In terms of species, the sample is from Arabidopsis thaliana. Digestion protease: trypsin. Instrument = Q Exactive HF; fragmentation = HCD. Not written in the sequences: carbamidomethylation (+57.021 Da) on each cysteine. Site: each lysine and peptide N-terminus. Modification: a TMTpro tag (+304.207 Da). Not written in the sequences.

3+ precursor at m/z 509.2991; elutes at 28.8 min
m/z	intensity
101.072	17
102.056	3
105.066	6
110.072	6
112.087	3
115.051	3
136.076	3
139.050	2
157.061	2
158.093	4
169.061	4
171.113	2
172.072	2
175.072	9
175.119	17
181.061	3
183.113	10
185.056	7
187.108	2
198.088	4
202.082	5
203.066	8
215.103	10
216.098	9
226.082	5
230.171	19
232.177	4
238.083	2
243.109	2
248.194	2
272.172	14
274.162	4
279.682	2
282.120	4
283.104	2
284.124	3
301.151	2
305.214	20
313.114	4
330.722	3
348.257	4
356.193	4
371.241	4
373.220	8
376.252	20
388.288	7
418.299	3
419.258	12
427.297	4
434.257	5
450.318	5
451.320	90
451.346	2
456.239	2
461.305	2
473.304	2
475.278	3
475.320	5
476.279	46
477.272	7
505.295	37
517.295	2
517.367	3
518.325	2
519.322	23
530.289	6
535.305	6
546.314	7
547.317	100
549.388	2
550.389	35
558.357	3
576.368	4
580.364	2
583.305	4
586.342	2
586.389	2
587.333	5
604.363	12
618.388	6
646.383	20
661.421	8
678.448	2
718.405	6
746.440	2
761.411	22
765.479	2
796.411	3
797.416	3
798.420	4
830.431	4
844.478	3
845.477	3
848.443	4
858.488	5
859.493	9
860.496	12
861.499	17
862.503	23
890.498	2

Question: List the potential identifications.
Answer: NGAVDSQVK
Confidence: 0.99
Could also be: none close

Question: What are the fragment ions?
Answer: 101.072 imm(Q), 171.113 AV internal, 175.072 DS-CO internal, 185.056 DS-H2O internal, 187.108 VD-CO internal, 198.088 SQ-H2O internal, 203.066 DS internal, 215.103 VD internal, 216.098 SQ internal, 305.214 tag ion, 419.258 b1+, 451.320 y1+, 476.279 b2+, 517.295 y7-NH3++, 519.322 a3+, 530.289 b3-NH3+, 547.317 b3+, 550.389 y2+, 618.388 a4+, 646.383 b4+, 661.421 y3-NH3+, 678.448 y3+, 761.411 b5+, 765.479 y4+, 830.431 b6-H2O+, 848.443 b6+, 862.503 y5-H2O+

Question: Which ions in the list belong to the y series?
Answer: y1, y2, y3 and y4.

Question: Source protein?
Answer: Large ribosomal subunit protein uL2cz/uL2cy (rpl2-A, P56791), residues 15 to 23 (not unique: other genes encoding it, 1).

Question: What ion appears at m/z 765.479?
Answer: At m/z 765.479: y4+, corresponding to the last 4 residues (SQVK), charge 1+.